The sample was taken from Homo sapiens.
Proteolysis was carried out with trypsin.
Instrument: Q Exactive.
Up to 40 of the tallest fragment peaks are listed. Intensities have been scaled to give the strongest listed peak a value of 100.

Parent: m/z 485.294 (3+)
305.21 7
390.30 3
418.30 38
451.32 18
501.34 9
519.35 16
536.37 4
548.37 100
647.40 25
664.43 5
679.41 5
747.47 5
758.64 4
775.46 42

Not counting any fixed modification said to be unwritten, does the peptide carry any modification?
Yes. Modification entry: a TMTpro tag on the N-terminus and a TMTpro tag on K7.

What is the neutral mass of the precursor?
1452.860 Da, i.e. (m/z − 1.00728) × 3.

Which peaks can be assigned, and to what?
m/z 451.32: y1 +K[+304.2071]
m/z 548.37: y2 +P
m/z 679.41: y3 +M
m/z 418.30: b1 +[+304.2071]-I
m/z 519.35: b2 +T
m/z 647.40: b3 +Q
m/z 775.46: b4 +Q
m/z 501.34: b2-H2O
m/z 390.30: a1
m/z 747.47: a4
m/z 305.21: cleaved tag

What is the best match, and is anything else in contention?
[+304.2071]-ITQQMPK[+304.2071], 0.99

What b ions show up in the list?
b1, b2, b3 and b4.

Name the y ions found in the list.
y1, y2 and y3.